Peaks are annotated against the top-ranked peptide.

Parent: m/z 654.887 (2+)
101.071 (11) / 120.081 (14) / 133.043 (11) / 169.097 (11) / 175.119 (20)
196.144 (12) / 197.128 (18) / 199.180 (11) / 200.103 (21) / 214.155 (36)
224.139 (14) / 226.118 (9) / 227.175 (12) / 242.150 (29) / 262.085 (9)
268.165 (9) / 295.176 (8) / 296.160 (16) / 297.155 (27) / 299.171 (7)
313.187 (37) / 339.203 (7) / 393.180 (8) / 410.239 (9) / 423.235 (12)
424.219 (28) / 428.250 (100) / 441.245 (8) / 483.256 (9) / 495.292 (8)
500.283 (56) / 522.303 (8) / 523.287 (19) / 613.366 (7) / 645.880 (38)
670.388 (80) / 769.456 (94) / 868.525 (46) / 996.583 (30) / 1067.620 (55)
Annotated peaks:
mz,ion
175.12,y1
500.28,y4
613.37,y5
670.39,y6
769.46,y7
868.53,y8
996.58,y9
1067.62,y10
242.15,b2
313.19,b3
441.25,b4
483.26,y4-NH3
224.14,b2-H2O
295.18,b3-H2O
296.16,b3-NH3
423.24,b4-H2O
424.22,b4-NH3
522.30,b5-H2O
523.29,b5-NH3
101.07,a1
214.16,a2
645.88,precursor-H2O++
197.13,internal-PV
200.10,internal-AQ
268.17,internal-GIP
299.17,internal-AQV
Ranked matches:
1) QLAQVVGIPVER (confidence 99%)
PTMs: none | Monoisotopic mass: 1307.7561 Da | Intensity explained: 74% | Bonds covered: 8 of 11 | Protein's organism: Legionella pneumophila | Measured neutral mass: 1307.759 Da | Residues whose order the peaks leave open: Q1-L2, P9-E11

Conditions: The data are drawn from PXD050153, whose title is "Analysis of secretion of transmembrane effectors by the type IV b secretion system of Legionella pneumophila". Sample species: Legionella pneumophila. Protein digestion was performed with trypsin. Acquisition: HCD on Q Exactive.